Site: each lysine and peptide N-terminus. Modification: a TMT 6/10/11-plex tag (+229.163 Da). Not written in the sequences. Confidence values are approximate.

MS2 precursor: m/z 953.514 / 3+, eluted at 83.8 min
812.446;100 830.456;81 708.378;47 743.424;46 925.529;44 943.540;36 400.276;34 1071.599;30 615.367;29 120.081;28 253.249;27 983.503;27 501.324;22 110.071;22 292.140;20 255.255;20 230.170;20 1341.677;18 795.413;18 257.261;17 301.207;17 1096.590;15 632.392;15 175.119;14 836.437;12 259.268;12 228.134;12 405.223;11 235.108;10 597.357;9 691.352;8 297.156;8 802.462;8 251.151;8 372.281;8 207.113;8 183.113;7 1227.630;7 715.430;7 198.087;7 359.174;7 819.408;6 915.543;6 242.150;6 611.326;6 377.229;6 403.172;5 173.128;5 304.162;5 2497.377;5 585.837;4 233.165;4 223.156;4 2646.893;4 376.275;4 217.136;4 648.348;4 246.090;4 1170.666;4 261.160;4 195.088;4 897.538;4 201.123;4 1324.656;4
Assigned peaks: 175.119 = y1, 304.162 = y2, 611.326 = y5, 708.378 = y6, 836.437 = y7, 983.503 = y8, 1096.590 = y9, 1227.630 = y10, 1341.677 = y11, 301.207 = b1, 400.276 = b2, 501.324 = b3, 615.367 = b4, 743.424 = b5, 830.456 = b6, 943.540 = b7, 1071.599 = b8, 1170.666 = b9, 691.352 = y6-NH3, 819.408 = y7-NH3, 1324.656 = y11-NH3, 597.357 = b4-H2O, 812.446 = b6-H2O, 925.529 = b7-H2O, 372.281 = a2, 715.430 = a5, 802.462 = a6, 915.543 = a7, 173.128 = VT-CO internal, 183.113 = VT-H2O internal, 195.088 = GH internal, 201.123 = VT internal, 207.113 = SF-CO internal, 223.156 = HI-CO internal, 228.134 = QV internal, 233.165 = FL-CO internal, 235.108 = SF internal, 242.150 = LQ internal, 246.090 = NM internal, 251.151 = HI internal, 261.160 = FL internal, 292.140 = PGH internal, 359.174 = LNM internal, 405.223 = PGHI internal, 110.071 = imm. H, 120.081 = imm. F, 230.170 = intact tag
Best candidate: AVTNQSLQVSFLNMLFQPGHIER
Posterior probability: 99%
Modified residues: only the fixed ones; Molecular formula: C125[13C]4H205N34[15N]O36S; Monoisotopic mass: 2857.5112 Da; Matched intensity: 84%; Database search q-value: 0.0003; Protein's organism: Pisum sativum; Neutral mass: 2857.520 Da; Order not fixed by the main ion series: S10-L12, G19-I21

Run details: The biological source of the sample is Lathyrus oleraceus subsp. oleraceus. Protease for the digest: trypsin. Mass spectrometer used: Q Exactive.